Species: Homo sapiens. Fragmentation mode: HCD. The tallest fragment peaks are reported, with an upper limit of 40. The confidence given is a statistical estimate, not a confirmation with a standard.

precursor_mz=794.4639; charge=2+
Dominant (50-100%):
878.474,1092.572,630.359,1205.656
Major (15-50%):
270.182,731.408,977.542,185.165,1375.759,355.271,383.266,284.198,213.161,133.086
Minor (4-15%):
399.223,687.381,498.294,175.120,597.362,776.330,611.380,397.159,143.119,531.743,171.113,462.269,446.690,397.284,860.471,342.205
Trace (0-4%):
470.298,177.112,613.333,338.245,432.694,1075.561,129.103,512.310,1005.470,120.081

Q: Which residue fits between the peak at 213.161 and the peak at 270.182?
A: Difference 57.021, in line with glycine (G) (residue mass 57.021).

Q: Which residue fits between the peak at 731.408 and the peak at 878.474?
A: With a residue mass of 147.068, phenylalanine (F) matches the gap of 147.066.

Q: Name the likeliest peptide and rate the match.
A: VIGLLDVFTPASSLR
Confidence: very strong

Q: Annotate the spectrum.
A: imm(F) = 120.081, internal-IG-CO = 143.119, internal-IG = 171.113, y1 = 175.120, a2 = 185.165, b2 = 213.161, b3 = 270.182, internal-IGL = 284.198, internal-LLD = 342.205, a4 = 355.271, b4 = 383.266, internal-IGLL = 397.284, internal-GLLD = 399.223, y4 = 462.269, b6 = 611.380, y6-NH3 = 613.333, y6 = 630.359, y7 = 731.408, y8-H2O = 860.471, y8 = 878.474, y9 = 977.542, y10 = 1092.572, y11 = 1205.656, y13 = 1375.759

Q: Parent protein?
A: Mitogen-activated protein kinase 13 (MAPK13, O15264), residues 84 to 98.

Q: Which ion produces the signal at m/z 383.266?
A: The identity of the m/z 383.266 peak is b4: the first 4 residues (VIGL), charge 1+.

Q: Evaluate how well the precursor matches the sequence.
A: Calculation gives m/z 794.4589, hence an error of +6.3 ppm.